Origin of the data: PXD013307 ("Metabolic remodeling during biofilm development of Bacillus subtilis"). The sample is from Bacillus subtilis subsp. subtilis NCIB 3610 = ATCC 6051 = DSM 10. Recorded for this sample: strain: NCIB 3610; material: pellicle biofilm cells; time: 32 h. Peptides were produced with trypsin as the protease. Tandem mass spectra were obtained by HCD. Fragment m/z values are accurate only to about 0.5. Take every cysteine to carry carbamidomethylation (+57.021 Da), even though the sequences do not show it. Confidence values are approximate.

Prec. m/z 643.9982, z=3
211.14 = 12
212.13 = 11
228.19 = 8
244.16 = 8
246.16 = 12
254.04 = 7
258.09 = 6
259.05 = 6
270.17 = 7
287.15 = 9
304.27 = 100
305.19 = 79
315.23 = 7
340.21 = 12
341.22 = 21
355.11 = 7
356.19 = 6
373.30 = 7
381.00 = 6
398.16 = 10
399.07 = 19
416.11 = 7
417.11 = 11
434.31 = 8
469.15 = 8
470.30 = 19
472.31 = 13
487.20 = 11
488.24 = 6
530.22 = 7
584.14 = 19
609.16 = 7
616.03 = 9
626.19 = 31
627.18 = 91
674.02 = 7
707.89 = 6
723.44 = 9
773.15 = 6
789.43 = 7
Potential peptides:
1. AGGEAVVVQGDVTKEEDVK: probable
Formula: C81H136N22O32
Calculated monoisotopic mass: 1928.9691 Da
Bonds covered: 5 of 18
Protein: Glucose 1-dehydrogenase (gdh, P12310)
Location: 55-73
Measured neutral mass: 1928.973 Da
Peak labels:
- y2-H2O+, 228.19
- y2+, 246.16
- a4+, 287.15
- b4+, 315.23
- y4-H2O+, 472.31
- b7+, 584.14
- y12++, 674.02
- y13++, 723.44
- y14++, 773.15